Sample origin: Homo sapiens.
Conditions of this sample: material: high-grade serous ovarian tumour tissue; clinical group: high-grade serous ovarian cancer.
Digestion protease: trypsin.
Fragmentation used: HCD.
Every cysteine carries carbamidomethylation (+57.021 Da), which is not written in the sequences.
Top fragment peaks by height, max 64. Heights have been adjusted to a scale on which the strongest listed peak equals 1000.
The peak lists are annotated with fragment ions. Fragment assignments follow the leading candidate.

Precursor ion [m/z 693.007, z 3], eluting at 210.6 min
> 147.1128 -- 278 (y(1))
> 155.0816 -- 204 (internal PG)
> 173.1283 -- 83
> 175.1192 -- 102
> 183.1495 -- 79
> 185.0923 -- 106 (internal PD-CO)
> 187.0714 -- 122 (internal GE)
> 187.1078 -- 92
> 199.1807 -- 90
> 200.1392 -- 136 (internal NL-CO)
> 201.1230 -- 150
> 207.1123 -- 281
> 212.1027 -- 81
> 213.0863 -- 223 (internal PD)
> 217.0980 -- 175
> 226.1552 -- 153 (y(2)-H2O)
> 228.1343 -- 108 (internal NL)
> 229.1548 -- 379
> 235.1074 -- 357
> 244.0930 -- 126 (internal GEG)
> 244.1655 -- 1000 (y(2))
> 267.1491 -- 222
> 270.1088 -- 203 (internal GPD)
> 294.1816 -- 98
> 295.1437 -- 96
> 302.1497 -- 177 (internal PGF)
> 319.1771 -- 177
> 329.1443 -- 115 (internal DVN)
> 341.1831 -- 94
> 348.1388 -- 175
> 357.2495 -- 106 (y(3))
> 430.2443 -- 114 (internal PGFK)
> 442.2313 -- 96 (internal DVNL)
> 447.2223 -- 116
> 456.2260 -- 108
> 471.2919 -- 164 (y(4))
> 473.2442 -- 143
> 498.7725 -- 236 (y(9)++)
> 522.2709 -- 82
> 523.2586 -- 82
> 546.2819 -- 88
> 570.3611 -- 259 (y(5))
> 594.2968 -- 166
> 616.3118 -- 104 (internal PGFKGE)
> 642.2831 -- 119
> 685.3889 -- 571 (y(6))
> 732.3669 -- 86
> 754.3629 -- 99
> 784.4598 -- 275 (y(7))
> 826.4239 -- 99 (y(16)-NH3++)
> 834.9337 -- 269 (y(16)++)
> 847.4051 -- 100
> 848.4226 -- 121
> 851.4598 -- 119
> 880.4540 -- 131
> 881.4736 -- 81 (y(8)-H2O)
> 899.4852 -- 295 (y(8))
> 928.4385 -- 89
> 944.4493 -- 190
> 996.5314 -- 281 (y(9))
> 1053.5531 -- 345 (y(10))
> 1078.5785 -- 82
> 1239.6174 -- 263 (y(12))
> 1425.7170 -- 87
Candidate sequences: {"(+43.01)-FSMPGFKGEGPDVDVNLPK": 0.95}
Molecular formula: C93H141N23O29S
Matched intensity: 58%
Bond coverage: 12 of 18
Source protein: Neuroblast differentiation-associated protein AHNAK (AHNAK, Q09666)
Species: Homo sapiens
Precursor neutral mass: 2075.999 Da